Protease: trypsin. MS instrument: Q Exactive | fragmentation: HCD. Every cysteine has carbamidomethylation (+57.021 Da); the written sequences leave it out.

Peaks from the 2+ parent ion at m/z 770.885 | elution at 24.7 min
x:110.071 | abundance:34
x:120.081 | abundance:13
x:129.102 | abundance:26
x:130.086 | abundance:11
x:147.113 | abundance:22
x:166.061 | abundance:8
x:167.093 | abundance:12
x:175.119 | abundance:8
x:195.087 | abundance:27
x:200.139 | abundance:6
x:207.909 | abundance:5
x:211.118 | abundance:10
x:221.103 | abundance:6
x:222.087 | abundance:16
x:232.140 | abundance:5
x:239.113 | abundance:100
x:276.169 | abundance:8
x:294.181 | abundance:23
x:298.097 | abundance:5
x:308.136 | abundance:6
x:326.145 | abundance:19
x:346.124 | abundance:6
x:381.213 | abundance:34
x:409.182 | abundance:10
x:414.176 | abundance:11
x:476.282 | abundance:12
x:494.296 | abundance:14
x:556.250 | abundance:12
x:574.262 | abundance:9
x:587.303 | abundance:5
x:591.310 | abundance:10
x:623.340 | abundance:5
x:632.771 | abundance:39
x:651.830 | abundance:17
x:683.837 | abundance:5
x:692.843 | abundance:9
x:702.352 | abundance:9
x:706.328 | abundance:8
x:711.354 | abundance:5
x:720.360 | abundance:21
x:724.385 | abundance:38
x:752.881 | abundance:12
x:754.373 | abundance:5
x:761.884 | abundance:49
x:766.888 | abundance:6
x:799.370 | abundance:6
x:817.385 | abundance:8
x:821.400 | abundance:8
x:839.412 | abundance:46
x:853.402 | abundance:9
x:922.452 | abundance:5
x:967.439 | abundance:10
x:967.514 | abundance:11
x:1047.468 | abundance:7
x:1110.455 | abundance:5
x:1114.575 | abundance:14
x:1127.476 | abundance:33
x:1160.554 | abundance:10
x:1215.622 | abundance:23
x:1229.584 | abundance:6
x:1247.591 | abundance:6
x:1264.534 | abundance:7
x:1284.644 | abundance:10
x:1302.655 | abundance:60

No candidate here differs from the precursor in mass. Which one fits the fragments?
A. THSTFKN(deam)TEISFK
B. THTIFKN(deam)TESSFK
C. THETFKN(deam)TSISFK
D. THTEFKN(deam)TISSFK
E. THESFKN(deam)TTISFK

Option A: THSTFKN(deam)TEISFK. The matched b and y ions number 21 for A, 9 for B, 12 for C, 9 for D and 12 for E.

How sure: confident, 99%
Annotation: 110.071 is imm H, 120.081 is imm F, 129.102 is y1-18, 130.086 is y1-17, 147.113 is y1, 211.118 is a2, 221.103 is b2-18, 239.113 is b2, 276.169 is y2-18, 294.181 is y2, 308.136 is b3-18, 326.145 is b3, 346.124 is int(N(deam)TE), 381.213 is y3, 409.182 is b4-18, 476.282 is y4-18, 494.296 is y4, 556.250 is b5-18, 574.262 is b5, 623.340 is y5, 651.830 is y11^2, 702.352 is b6, 711.354 is y12-18^2, 720.360 is y12^2, 724.385 is y6, 761.884 is parent-18^2, 799.370 is b7-18, 817.385 is b7, 821.400 is y7-18, 839.412 is y7, 967.514 is y8, 1047.468 is b9, 1114.575 is y9, 1160.554 is b10, 1215.622 is y10, 1229.584 is b11-18, 1247.591 is b11, 1284.644 is y11-18, 1302.655 is y11